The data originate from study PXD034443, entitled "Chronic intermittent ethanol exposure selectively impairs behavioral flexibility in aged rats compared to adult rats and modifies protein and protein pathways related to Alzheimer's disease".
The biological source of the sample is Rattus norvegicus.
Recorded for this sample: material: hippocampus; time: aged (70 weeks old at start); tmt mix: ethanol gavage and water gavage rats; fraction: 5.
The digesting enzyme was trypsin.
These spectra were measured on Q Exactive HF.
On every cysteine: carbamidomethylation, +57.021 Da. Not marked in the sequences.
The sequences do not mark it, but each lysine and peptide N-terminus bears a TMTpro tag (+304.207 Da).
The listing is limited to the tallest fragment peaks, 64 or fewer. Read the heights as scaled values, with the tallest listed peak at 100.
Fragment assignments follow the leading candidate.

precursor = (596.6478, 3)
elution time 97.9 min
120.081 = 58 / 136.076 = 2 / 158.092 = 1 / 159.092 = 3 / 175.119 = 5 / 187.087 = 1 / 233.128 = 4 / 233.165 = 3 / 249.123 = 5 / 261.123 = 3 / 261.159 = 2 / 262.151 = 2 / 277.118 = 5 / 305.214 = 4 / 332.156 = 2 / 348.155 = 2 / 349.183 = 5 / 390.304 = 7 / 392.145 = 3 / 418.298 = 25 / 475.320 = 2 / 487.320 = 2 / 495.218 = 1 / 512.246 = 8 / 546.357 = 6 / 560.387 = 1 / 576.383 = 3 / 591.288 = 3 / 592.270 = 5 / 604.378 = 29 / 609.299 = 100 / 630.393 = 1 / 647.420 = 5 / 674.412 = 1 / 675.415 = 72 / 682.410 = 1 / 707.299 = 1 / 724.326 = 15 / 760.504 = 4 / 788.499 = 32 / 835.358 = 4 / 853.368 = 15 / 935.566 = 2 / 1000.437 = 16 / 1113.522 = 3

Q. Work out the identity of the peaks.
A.
175.119 y1 +R
262.151 y2 +S
349.183 y3 +S
512.246 y4 +Y
609.299 y5 +P
724.326 y6 +D
853.368 y7 +E
1000.437 y8 +F
1113.522 y9 +L
418.298 b1 +I
604.378 b2 +W
675.415 b3 +A
788.499 b4 +L
935.566 b5 +F
158.092 y1-NH3
332.156 y3-NH3
495.218 y4-NH3
591.288 y5-H2O
592.270 y5-NH3
707.299 y6-NH3
835.358 y7-H2O
390.304 a1
576.383 a2
647.420 a3
760.504 a4
233.128 int PY-CO
233.165 int LF-CO
249.123 int FE-CO
261.123 int PY
261.159 int LF
277.118 int FE
348.155 int PYS
392.145 int FED
120.081 imm. F
136.076 imm. Y
159.092 imm. W
305.214 tag ion

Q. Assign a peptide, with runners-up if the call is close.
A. IWALFEDPYSSR, probability 99%

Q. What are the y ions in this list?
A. y1, y2, y3, y4, y5, y6, y7, y8 and y9.

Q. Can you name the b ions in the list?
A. b1, b2, b3, b4 and b5.

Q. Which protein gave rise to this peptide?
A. Voltage-gated potassium channel KCNC1 (Kcnc1, P25122), residues 176 to 187.